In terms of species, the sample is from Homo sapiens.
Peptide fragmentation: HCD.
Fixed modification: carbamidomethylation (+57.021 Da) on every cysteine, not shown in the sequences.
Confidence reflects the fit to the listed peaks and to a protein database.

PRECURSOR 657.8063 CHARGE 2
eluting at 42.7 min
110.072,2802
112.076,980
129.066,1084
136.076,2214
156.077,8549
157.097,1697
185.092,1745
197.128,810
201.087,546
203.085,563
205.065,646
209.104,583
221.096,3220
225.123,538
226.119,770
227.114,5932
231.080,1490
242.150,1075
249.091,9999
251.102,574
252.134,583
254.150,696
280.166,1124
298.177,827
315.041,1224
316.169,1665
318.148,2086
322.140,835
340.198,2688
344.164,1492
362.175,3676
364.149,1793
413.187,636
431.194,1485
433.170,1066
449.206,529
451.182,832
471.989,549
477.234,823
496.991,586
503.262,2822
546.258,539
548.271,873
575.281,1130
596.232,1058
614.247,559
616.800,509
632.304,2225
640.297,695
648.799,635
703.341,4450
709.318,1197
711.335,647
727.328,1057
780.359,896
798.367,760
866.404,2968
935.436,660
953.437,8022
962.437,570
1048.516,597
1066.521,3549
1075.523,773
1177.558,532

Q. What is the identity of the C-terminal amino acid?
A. Histidine, written H.

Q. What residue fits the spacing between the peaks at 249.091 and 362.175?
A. Here the gap is 113.084, a match for leucine or isoleucine (L/I) with its residue mass of 113.084.

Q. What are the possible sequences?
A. M[Oxidation]TLSYAEYLAH, probability 99%

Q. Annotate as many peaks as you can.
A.
mz,ion
249.09,b2
156.08,y1
953.44,y8
227.11,y2
703.34,y6
362.18,b3
1066.52,y9
221.10,a2
866.40,y7
503.26,y4
110.07,Imm-H
340.20,y3
632.30,y5
136.08,Imm-Y
364.15,internal YAE
185.09,b2-CH4SO
344.16,b3-H2O
231.08,b2-H2O
431.19,b4-H2O
575.28,y10-H2O^2+
548.27,b5-CH4SO
322.14,internal SYA
451.18,internal SYAE
298.18,b3-CH4SO
477.23,internal AEYL
648.80,prec-H2O^2+
1048.52,y9-H2O
209.10,y2-H2O
251.10,internal SY
201.09,internal AE
449.21,b4